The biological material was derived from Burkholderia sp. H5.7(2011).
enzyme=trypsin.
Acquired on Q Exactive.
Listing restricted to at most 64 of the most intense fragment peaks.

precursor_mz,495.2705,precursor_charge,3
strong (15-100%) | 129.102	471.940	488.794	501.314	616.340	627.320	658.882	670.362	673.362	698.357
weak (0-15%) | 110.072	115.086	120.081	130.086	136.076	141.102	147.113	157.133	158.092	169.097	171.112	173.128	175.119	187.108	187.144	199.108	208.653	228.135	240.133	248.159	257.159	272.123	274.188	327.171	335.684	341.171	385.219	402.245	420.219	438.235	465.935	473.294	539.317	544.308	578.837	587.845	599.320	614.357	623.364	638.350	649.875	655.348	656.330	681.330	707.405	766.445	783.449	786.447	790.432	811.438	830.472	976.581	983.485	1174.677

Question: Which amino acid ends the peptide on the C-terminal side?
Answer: R, arginine.

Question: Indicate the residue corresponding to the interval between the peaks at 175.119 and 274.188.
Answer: The two peaks differ by 99.069; this matches valine (V), residue mass 99.068.

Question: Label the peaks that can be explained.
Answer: 673.362 [y6], 698.357 [b7], 670.362 [a7], 501.314 [y4], 627.320 [b6], 616.340 [y5], 402.245 [y3], 175.119 [y1], 786.447 [y7], 783.449 [a8], 171.112 [int(IG)], 599.320 [y5-17], 681.330 [b7-17], 983.485 [b10], 811.438 [b8], 274.188 [y2], 341.171 [b7-17^2], 228.135 [int(VQ)], 158.092 [y1-17], 257.159 [y2-17], 272.123 [int(GDV)], 656.330 [y6-17], 385.219 [y3-17], 655.348 [b13^2]

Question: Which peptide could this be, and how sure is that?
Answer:
1) LRENGGAIGDVQVR (0.99)
Probably mixed in: APAAPTPLKDKFTK, 3+, precursor 495.62. Ions: 147.113 [y1], 169.097 [b2], 240.133 [b3], 248.159 [y2], 638.350 [y5], 766.445 [y6], 976.581 [y8], 1174.677 [y10]